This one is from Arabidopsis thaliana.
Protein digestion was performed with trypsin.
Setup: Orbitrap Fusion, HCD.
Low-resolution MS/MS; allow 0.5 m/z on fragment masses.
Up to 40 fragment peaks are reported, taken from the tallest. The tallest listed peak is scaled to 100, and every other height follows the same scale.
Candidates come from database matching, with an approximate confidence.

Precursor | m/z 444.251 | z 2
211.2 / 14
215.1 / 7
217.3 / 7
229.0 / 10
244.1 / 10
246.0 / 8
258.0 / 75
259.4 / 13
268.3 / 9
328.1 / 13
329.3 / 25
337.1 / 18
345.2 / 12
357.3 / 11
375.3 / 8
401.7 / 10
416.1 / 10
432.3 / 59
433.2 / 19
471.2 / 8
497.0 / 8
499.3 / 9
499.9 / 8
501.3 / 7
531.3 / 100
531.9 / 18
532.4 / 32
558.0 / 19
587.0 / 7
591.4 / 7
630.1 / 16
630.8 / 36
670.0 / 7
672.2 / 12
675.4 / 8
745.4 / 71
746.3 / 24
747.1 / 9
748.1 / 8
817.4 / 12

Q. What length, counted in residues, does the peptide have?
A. The peptide is 9 residues long.

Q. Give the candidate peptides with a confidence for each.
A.
#1 AADVVSVAR | near certain

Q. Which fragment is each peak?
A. 531.3 -> y5+; 258.0 -> b3+; 745.4 -> y7+; 432.3 -> y4+; 746.3 -> y7+ M+1; 433.2 -> y4+ M+1; 630.1 -> y6+; 328.1 -> y3-NH3+; 345.2 -> y3+; 357.3 -> b4+; 229.0 -> y2-NH3+; 246.0 -> y2+

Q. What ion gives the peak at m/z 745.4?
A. At m/z 745.4: y7+, corresponding to the last 7 residues (DVVSVAR), charge 1+.

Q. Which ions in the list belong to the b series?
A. b3 and b4.

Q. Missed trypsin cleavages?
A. None.

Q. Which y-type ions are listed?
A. y2, y3, y4, y5, y6 and y7.